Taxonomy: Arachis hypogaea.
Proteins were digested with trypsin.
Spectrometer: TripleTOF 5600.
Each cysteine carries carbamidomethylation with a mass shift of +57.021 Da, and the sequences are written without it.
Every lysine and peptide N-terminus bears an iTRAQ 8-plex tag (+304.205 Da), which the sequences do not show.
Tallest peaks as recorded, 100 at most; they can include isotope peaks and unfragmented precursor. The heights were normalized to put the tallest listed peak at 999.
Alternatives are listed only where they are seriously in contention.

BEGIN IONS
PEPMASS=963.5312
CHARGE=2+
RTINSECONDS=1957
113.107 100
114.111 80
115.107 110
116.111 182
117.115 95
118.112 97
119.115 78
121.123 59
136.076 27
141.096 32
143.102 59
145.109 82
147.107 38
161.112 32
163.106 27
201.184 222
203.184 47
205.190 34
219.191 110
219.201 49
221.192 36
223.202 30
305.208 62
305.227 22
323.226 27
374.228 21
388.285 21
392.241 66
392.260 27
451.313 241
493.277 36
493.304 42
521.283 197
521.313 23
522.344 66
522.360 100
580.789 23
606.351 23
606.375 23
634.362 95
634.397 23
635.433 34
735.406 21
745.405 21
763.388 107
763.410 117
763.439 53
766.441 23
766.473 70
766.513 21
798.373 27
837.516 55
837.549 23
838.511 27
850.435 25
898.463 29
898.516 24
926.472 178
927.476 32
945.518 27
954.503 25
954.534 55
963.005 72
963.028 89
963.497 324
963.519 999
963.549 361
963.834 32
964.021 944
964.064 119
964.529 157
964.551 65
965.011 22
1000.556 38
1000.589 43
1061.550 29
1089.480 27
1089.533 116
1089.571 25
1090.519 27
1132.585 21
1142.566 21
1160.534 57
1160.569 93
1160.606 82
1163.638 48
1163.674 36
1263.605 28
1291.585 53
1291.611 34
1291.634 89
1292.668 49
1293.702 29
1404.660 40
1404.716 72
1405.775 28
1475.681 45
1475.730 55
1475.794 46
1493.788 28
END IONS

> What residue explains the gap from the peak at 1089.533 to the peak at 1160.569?
With a residue mass of 71.037, alanine (A) matches the gap of 71.036.

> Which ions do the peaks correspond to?
113.11: tag reporter, 114.11: tag reporter, 115.11: tag reporter, 116.11: tag reporter, 117.12: tag reporter, 118.11: tag reporter, 119.12: tag reporter, 136.08: immonium Y, 392.24: b1, 451.31: y1, 521.28: b2, 522.36: y2, 606.38: a3, 634.36: b3, 635.43: y3, 745.41: b4-H2O, 763.41: b4, 766.47: y4, 837.52: y5, 926.47: b5, 927.48: b5 isotope, 954.53: parent-H2O 2+, 963.52: parent 2+, 964.02: parent 2+ isotope, 964.53: parent 2+ 2nd isotope, 1000.59: y6, 1089.53: b6, 1142.57: b7-H2O, 1160.57: b7, 1163.64: y7, 1291.61: b8, 1292.67: y8, 1404.72: b9, 1405.78: y9, 1475.73: b10

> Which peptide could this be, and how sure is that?
SEIEYYAMLAK [high]

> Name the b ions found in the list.
b1, b2, b3, b4, b5, b6, b7, b8, b9 and b10.

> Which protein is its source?
F-box domain-containing protein (Ahy_A04g017281, A0A445DAK6), residues 432 to 442 (other genes whose proteins hold it: 4).

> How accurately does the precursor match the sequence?
theoretical_mz=963.5288; error=+2.5 ppm.

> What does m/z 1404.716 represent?
At m/z 1404.716 the ion is b9, which denotes the first 9 residues (SEIEYYAML), charge 1+.